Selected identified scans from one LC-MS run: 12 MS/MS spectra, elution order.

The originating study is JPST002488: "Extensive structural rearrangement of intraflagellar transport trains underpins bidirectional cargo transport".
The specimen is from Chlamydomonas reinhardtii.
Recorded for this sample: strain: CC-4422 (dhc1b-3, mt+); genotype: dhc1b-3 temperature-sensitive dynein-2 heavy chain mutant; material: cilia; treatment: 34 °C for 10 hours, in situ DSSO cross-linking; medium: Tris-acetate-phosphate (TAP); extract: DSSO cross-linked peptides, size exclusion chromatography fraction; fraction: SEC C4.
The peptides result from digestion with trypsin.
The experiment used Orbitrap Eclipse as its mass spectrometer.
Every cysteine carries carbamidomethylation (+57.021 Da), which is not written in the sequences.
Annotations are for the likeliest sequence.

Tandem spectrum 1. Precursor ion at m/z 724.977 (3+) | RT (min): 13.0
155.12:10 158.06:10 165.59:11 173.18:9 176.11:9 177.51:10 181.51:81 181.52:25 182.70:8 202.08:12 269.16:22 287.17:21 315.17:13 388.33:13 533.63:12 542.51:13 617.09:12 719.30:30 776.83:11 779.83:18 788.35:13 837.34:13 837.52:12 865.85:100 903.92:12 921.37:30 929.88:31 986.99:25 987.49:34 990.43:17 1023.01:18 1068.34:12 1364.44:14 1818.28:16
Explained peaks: 990.43 = y9, 779.83 = y15^2, 837.34 = y16^2 +D, 865.85 = y17^2 +G, 929.88 = y18^2 +Q, 202.08 = b3 +GGS, 315.17 = b4 +L, 921.37 = y18-NH3^2, 287.17 = a4, 719.30 = precursor-NH3^3
Best hit: GGSLQGDDASSAHGEHMSQSSK [very likely, 90%]

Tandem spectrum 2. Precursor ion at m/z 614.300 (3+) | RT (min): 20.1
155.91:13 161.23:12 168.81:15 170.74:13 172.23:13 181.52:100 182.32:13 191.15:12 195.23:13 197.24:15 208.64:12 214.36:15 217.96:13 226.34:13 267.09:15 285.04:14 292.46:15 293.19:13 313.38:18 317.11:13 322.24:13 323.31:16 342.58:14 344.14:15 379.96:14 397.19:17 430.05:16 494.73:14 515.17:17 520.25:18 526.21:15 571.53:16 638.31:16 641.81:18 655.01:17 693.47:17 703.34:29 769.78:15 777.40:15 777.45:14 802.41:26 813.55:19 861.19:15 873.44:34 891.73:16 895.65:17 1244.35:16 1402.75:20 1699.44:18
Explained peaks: 703.34 = y7, 802.41 = y8 +V, 873.44 = y9 +A, 344.14 = b3 +VDE, 520.25 = b9^2
Best hit: VDEMEKHVAVADAEAAR [very likely, 90%]

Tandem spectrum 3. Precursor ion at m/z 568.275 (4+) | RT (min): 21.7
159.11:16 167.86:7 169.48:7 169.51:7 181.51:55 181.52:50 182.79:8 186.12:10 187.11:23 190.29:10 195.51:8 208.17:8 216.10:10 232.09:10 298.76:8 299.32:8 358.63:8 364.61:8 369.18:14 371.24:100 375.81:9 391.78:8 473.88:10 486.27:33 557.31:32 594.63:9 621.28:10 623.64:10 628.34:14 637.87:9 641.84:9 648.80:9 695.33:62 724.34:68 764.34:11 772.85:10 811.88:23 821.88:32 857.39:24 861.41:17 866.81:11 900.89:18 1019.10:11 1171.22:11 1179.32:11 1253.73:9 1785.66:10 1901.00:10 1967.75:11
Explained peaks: 371.24 = y3 +PVR, 186.12 = y3^2, 486.27 = y4 +D, 557.31 = y5 +A, 628.34 = y6 +A, 811.88 = y14^2, 861.41 = y15^2 +V, 623.64 = y16^3 +F, 695.33 = y19^3 +SGA, 724.34 = y20^3 +S, 187.11 = b2 +VS, 821.88 = b15^2, 857.39 = b16^2 +A, 159.11 = a2, 216.10 = internal SGA, 232.09 = internal SSG
Best hit: VSSGAFVNHREAEEEAADPVR [very likely, 90%]

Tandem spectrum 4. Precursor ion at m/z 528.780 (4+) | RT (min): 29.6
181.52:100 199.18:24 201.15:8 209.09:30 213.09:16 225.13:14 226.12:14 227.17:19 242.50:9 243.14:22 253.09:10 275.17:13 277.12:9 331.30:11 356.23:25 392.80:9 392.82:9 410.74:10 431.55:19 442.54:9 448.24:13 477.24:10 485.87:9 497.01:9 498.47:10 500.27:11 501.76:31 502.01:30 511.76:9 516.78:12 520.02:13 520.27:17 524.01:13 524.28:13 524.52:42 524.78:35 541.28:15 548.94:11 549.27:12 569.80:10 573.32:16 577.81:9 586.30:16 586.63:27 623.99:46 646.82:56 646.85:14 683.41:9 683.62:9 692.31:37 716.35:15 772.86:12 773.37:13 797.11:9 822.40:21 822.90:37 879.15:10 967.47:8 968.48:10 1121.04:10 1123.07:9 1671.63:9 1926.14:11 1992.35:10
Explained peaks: 448.24 = y4, 692.31 = y6 +DE, 967.47 = y8 +FK, 646.82 = y11^2 +PDI, 431.55 = y11^3, 477.24 = y12^3 +H, 772.86 = y13^2 +D, 822.40 = y14^2 +V, 586.30 = y15^3 +I, 623.99 = y16^3 +L, 500.27 = y17^4 +K, 243.14 = b2 +NK, 356.23 = b3 +L, 683.41 = b6 +IVD, 410.74 = b7^2 +H, 516.78 = b9^2 +PD, 573.32 = b10^2 +I, 646.85 = b11^2 +F, 225.13 = b2-H2O, 226.12 = b2-NH3, 524.28 = precursor-H2O^4, 524.52 = precursor-NH3^4, 524.78 = precursor-NH3^4 M+1, 586.63 = y15^3 M+1, 773.37 = y13^2 M+1, 822.90 = y14^2 M+1, 968.48 = y8 M+1
Best hit: NKLIVDHPDIFKDEATEK [near certain, 99%]

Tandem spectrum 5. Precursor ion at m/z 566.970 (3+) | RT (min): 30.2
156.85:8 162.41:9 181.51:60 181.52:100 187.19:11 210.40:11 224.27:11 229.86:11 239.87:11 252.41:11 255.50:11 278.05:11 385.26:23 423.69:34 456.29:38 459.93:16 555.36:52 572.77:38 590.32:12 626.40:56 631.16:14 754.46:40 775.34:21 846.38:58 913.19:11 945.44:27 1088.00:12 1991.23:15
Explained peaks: 385.26 = y3 +PLR, 456.29 = y4 +A, 555.36 = y5 +V, 626.40 = y6 +A, 754.46 = y7 +Q, 775.34 = b6, 846.38 = b7 +A, 423.69 = b7^2, 945.44 = b8 +V, 572.77 = b10^2 +QA
Best hit: RM[+15.9949]EQDVAVQAVAPLR [near certain, 99%]

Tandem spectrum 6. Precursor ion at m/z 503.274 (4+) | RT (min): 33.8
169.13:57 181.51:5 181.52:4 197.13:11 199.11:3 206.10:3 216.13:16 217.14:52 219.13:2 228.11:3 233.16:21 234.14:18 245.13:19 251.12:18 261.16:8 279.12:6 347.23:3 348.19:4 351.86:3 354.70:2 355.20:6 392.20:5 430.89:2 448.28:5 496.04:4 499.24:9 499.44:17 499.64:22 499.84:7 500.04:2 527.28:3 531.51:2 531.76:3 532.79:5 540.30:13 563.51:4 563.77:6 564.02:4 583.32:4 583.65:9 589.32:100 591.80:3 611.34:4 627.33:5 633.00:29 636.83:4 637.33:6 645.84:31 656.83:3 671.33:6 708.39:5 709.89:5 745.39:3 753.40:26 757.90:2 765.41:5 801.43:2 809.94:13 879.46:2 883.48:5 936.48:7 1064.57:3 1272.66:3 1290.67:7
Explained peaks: 234.14 = y2 +SK, 347.23 = y3 +I, 448.28 = y4 +T, 611.34 = y5 +Y, 708.39 = y6 +P, 354.70 = y6^2, 765.41 = y7 +G, 879.46 = y8 +N, 936.48 = y9 +G, 1064.57 = y10 +K, 532.79 = y10^2, 1290.67 = y12 +PE, 645.84 = y12^2, 430.89 = y12^3, 709.89 = y13^2 +K, 753.40 = y14^2 +S, 809.94 = y15^2 +L, 540.30 = y15^3, 883.48 = y16^2 +F, 589.32 = y16^3, 633.00 = y17^3 +M, 245.13 = b2 +LM, 392.20 = b3 +F, 216.13 = y2-H2O, 1272.66 = y12-H2O, 636.83 = y12-H2O^2, 801.43 = y15-NH3^2, 217.14 = a2, 233.16 = internal FL-CO, 251.12 = internal MF-CO, 261.16 = internal FL, 279.12 = internal MF, 348.19 = internal FLS, 355.20 = internal KPE, 637.33 = y12-H2O^2 M+1
Best hit: LMFLSKPEKGNGPYTISK [near certain, 99%]

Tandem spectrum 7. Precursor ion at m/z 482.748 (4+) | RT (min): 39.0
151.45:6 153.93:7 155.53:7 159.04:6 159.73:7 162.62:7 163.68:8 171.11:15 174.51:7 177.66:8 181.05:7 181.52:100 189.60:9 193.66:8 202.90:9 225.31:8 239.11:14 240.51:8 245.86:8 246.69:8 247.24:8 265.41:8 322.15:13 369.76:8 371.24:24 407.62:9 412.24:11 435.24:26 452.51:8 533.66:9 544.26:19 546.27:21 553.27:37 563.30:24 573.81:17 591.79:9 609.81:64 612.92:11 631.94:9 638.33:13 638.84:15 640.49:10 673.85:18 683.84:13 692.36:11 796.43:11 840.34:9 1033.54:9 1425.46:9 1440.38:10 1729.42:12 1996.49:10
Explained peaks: 322.15 = y2 +M[+15.9949]R, 435.24 = y3 +L, 563.30 = y4 +Q, 239.11 = b2 +TH, 553.27 = b10^2, 609.81 = b11^2 +L, 371.24 = y3-CH4SO, 546.27 = y4-NH3, 544.26 = b10-H2O^2
Best hit: THETVGIHTELFQLM[+15.9949]R [very likely, 90%]

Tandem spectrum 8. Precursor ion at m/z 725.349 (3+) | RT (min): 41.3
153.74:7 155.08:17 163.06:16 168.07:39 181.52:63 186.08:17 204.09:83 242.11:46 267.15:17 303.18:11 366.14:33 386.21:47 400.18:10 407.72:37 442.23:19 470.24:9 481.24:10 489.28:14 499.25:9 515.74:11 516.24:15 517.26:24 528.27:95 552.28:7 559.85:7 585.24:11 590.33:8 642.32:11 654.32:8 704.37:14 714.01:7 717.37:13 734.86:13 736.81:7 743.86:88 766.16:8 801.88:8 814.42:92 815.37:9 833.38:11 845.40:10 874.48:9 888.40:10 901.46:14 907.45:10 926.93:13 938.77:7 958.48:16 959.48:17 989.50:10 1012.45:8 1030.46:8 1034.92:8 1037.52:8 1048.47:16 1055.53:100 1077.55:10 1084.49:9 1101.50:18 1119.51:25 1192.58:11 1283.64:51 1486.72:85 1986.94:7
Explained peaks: 386.21 = y3 +PNR, 717.37 = y6 +SLM, 814.42 = y7 +P, 407.72 = y7^2, 901.46 = y8 +S, 958.48 = y9 +G, 1055.53 = y10 +P, 528.27 = y10^2, 833.38 = b10, 1048.47 = b13 +ASG, 1119.51 = b14 +A, 442.23 = y8-H2O^2, 1037.52 = y10-H2O, 242.11 = b3-H2O, 400.18 = b5-H2O, 499.25 = b6-H2O, 815.37 = b10-H2O, 1030.46 = b13-H2O, 1101.50 = b14-H2O, 155.08 = internal PG, 959.48 = y9 M+1
Best hit: ASTGTVGMGAASGAPGSPSLMPNR [very likely, 90%]

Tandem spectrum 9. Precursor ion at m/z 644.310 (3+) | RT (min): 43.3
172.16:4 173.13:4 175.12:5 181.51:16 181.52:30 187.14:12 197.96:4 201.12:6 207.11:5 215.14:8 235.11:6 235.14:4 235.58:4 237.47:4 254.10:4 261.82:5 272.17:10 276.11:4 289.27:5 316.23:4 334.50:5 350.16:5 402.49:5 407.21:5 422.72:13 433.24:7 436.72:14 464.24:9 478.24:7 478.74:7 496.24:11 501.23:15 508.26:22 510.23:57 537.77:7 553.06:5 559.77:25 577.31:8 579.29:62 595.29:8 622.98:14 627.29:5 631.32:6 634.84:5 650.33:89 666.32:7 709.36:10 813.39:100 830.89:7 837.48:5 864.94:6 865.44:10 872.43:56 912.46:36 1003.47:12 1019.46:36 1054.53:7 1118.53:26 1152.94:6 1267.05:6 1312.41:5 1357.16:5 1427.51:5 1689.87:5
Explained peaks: 175.12 = y1 +R, 407.21 = y3 +TM, 508.26 = y4 +T, 579.29 = y5 +A, 650.33 = y6 +A, 813.39 = y7 +Y, 912.46 = y8 +V, 709.36 = b8, 872.43 = b9 +Y, 436.72 = b9^2, 1019.46 = b10 +M[+15.9949], 510.23 = b10^2, 1118.53 = b11 +V, 559.77 = b11^2, 577.31 = b6-H2O, 501.23 = b10-H2O^2, 1054.53 = b11-CH4SO, 622.98 = precursor-CH4SO^3, 207.11 = internal YA-CO, 235.11 = internal YA
Best hit: GVLHSTGGYM[+15.9949]VYAATTMR [near certain, 99%]

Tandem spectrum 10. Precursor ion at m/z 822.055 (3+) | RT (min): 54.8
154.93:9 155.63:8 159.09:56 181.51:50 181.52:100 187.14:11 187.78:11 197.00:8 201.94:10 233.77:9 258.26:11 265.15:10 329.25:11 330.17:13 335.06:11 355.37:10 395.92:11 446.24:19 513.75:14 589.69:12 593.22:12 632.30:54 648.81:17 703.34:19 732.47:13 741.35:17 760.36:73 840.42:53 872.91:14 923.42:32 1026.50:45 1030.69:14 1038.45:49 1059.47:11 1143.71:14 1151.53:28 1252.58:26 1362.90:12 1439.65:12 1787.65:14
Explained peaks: 446.24 = y4, 632.30 = y6 +GE, 703.34 = y7 +A, 760.36 = y8 +G, 923.42 = y9 +Y, 1038.45 = y10 +D, 1151.53 = y11 +I, 1252.58 = y12 +T, 741.35 = b7, 840.42 = b8 +V, 1026.50 = b9 +W, 513.75 = b9^2, 330.17 = internal TID, 159.09 = immonium W
Best hit: HLSSTSQVWWTIDYGAGESSPR [near certain, 99%]

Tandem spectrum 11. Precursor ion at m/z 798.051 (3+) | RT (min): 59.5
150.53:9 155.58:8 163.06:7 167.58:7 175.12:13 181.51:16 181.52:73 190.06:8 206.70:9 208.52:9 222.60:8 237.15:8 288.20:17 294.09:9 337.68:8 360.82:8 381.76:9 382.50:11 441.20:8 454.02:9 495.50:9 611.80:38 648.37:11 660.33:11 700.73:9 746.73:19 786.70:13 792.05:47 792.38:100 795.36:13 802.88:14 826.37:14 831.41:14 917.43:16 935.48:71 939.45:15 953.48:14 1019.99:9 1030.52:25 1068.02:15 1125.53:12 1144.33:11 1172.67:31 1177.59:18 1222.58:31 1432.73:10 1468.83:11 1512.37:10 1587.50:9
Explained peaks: 175.12 = y1 +R, 288.20 = y2 +L, 660.33 = y5 +QDE, 917.43 = y7 +EQ, 1030.52 = y8 +L, 1177.59 = y9 +F, 831.41 = y13^2, 1068.02 = y17^2, 802.88 = b13^2, 792.05 = precursor-H2O^3, 792.38 = precursor-NH3^3
Best hit: QEETKDFISHFLEQQDELR [near certain, 98%]
Probably mixed in: VGPGTIPPKDPLPWLNDGTTYR/3 at m/z 798.75, with 826.37 = y7, 939.45 = y8, 1125.53 = y9, 1172.67 = b12, 1222.58 = y10

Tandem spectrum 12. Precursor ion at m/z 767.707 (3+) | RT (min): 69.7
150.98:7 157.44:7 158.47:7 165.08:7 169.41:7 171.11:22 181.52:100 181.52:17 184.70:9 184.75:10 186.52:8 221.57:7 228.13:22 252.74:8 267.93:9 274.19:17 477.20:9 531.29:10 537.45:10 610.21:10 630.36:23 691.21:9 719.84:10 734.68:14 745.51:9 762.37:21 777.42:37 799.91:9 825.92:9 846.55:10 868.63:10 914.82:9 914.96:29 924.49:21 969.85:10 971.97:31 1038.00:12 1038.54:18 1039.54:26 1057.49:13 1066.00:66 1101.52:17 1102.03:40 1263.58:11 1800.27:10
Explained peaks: 274.19 = y2 +VR, 531.29 = y4 +QE, 630.36 = y5 +V, 777.42 = y6 +F, 924.49 = y7 +F, 1038.54 = y8 +N, 971.97 = y16^2, 1066.00 = y18^2 +GM, 1101.52 = y19^2 +A, 734.68 = y19^3, 171.11 = b2 +VA, 228.13 = b3 +G, 1263.58 = b12, 1057.49 = y18-NH3^2, 1102.03 = y19^2 M+1
Best hit: VAGMDGGRDQLYNFFVQEVR [near certain, 99%]